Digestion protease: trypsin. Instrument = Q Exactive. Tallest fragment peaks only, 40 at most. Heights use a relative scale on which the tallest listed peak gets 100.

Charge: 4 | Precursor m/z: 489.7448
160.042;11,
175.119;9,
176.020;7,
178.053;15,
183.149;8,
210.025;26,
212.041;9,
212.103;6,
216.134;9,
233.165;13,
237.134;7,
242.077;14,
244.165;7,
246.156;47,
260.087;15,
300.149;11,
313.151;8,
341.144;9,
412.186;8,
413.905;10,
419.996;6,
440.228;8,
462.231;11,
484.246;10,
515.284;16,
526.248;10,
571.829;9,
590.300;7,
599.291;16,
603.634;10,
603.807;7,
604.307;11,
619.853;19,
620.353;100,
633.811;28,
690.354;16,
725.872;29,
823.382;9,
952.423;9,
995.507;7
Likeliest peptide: FN[Deamidated]GSVAISKVESHHTDAR 0.95
Modified residues: deamidation on N2 | Theoretical neutral mass: 1954.9497 Da | Error: +0.2 ppm | Matched intensity: 43% | Backbone bonds with an ion: 11 of 17 | Precursor neutral mass: 1954.950 Da | Order taken from the database: N2-V5, A6-I7, S12-H13, T15-D16
Matched peaks: 175.119 -> y1 | 242.077 -> int(N[Deamidated]GS-H2O) | 246.156 -> y2 | 260.087 -> int(N[Deamidated]GS) | 300.149 -> y5^2 | 462.231 -> y4 | 484.246 -> y13^3 | 526.248 -> y9^2 | 590.300 -> y10^2 | 599.291 -> y5 | 603.634 -> y17^3 | 633.811 -> y11^2 | 690.354 -> b7 | 725.872 -> y13^2 | 823.382 -> y7 | 952.423 -> y8